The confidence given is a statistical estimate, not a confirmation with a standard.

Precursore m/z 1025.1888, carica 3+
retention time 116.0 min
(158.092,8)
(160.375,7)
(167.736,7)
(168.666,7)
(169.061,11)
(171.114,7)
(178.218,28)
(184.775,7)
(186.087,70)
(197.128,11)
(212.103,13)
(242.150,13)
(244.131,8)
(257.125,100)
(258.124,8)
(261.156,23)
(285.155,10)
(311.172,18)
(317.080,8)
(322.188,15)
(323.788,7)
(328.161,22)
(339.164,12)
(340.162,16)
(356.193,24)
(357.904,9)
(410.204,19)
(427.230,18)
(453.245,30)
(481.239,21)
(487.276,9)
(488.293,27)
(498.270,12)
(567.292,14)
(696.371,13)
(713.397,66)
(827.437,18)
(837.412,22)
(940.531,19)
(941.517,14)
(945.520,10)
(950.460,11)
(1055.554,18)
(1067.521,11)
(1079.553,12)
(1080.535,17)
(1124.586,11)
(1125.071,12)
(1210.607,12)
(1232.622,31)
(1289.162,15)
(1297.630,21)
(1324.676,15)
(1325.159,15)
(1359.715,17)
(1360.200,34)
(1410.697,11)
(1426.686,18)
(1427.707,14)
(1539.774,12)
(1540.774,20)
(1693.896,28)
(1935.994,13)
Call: ANAVAALSEISESHPNSNLLDLNPQNINK
Estimated probability: 90%
Precursor mass error: -1.0 ppm
Share of listed intensity explained: 54%
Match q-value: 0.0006
Species: Homo sapiens
Observed mass: 3072.545 Da
Peptide ends: one end was not made by the enzyme
Residues the ladder does not order: A1-N2, L7-E9, I10-H14, P15-L20, L22-N23, P24-I27, N28-K29
Explained peaks:
a2	158.092
b2-NH3	169.061
AV internal	171.114
b2	186.087
PN internal	212.103
AVA internal	242.150
y2-NH3	244.131
b3	257.125
y2	261.156
NAV internal	285.155
b4-NH3	339.164
NPQ internal	340.162
b4	356.193
b5-NH3	410.204
b5	427.230
LNPQ internal	453.245
b6-NH3	481.239
b6	498.270
PQNIN internal	567.292
y6-NH3	696.371
y6	713.397
b9	827.437
y8	940.531
y9	1055.554
b21(2+)	1067.521
y25(2+)	1359.715
y15	1693.896

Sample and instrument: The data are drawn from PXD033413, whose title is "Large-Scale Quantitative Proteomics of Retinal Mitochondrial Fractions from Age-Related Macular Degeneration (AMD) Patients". Origin (species): Homo sapiens. Sample conditions: material: retinal pigment epithelium, organelle-enriched fraction; clinical group: early AMD (Minnesota Grading System stage 2). Peptides were produced with trypsin as the protease. MS/MS acquired on Orbitrap Fusion Lumos.